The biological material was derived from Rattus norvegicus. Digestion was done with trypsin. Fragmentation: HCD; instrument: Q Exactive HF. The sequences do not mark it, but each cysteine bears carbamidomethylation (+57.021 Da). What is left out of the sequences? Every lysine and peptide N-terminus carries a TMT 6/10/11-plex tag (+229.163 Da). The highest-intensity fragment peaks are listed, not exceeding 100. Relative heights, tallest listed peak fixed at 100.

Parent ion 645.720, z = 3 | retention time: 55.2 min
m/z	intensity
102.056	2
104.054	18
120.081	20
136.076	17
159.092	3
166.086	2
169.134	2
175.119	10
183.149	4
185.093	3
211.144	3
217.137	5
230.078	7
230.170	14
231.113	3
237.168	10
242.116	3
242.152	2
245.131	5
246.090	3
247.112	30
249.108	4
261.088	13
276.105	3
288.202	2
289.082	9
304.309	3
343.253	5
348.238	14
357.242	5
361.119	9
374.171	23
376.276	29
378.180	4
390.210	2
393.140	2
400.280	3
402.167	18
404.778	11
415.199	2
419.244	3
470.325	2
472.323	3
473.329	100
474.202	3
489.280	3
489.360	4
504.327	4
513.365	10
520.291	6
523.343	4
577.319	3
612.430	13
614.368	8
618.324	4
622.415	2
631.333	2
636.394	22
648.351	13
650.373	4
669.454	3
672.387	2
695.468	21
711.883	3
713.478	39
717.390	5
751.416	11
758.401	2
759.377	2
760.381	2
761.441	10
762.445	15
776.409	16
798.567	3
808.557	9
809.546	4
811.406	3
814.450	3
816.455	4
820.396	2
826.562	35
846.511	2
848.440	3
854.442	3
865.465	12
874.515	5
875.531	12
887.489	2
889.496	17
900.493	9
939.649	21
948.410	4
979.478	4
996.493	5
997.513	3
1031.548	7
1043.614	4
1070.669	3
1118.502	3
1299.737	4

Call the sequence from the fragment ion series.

Precursor m/z 645.720 at 3+ works out to 1934.138 Da neutral mass.

Here is the y series, read from the C-terminus and starting from water plus a proton (19.018):
y1 376.276: +357.258 = K(+229.16)
y2 473.329: +97.053 = P
y3 636.394: +163.065 = Y
y4 751.416: +115.022 = D
y5 865.465: +114.049 = N
y6 996.493: +131.028 = M
Interval from the last y ion to the full peptide (MH+): 938.65 = an unresolved gap

b fragments, read from the N-terminus, starting with one proton (1.007):
b1 343.253: +342.246 = L/I with the terminal +229.16
b2 400.280: +57.027 = G
b3 513.365: +113.085 = L/I
b4 612.430: +99.065 = V
b5 713.478: +101.048 = T
b6 826.562: +113.084 = L/I
b7 939.649: +113.087 = L/I

The matched peptide is IGIVTILMNDYPK, calculated mass 1934.132 Da. The steps do not tell L from I, so the letters chosen there are not shown by the ladders.

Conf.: 0.99
Fragment assignments: 473.329 (y2+), 713.478 (b5+), 826.562 (b6+), 376.276 (y1+), 636.394 (y3+), 695.468 (b5-H2O+), 939.649 (b7+), 104.054 (immonium M), 136.076 (immonium Y), 230.170 (cleaved tag), 612.430 (b4+), 865.465 (y5+), 751.416 (y4+), 237.168 (y2++), 513.365 (b3+), 808.557 (b6-H2O+), 361.119 (int. MND), 230.078 (int. ND), 996.493 (y6+), 217.137 (int. LM-CO), 245.131 (int. LM), 343.253 (b1+), 1299.737 (b10+), 979.478 (y6-NH3+), 848.440 (y5-NH3+), 474.202 (int. LMND), 246.090 (int. MN), 1070.669 (b8+), 400.280 (b2+), 711.883 (y10++), 798.567 (a6+), 393.140 (int. NDY)